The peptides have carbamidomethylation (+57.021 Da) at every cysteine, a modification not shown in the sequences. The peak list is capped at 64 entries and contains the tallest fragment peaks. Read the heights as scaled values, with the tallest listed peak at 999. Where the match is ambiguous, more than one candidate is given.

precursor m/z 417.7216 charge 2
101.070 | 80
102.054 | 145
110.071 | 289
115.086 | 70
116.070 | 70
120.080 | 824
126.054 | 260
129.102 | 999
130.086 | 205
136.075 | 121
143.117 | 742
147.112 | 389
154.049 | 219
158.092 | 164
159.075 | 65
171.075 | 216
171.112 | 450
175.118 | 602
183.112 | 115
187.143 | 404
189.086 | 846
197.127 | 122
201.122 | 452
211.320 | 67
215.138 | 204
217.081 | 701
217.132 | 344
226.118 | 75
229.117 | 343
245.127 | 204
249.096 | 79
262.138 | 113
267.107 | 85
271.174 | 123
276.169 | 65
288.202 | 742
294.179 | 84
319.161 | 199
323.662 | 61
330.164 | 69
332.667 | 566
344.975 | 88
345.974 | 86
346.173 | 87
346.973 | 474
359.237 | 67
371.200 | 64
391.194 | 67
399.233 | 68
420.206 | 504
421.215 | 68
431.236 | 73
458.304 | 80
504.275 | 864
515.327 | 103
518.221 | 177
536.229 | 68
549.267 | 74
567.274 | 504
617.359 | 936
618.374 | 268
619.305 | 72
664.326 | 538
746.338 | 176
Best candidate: VAPFTGDK
Posterior probability: 99%
Modified residues: none; Elemental formula: C38H59N9O12; Calculated mass: 833.4283 Da; Mass error: +0.4 ppm; Explained intensity: 37%; Bonds covered: 6 of 7; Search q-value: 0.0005
Assigned peaks: 147.112 y1 | 262.138 y2 | 319.161 y3 | 420.206 y4 | 567.274 y5 | 664.326 y6 | 332.667 y6^2 | 171.112 b2 | 129.102 y1-H2O | 130.086 y1-NH3 | 549.267 y5-H2O | 323.662 y6-H2O^2 | 143.117 a2 | 346.173 internal PFT | 518.221 internal PFTGD | 120.080 immonium F

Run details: Digestion was done with trypsin. The instrument used was Q Exactive HF-X.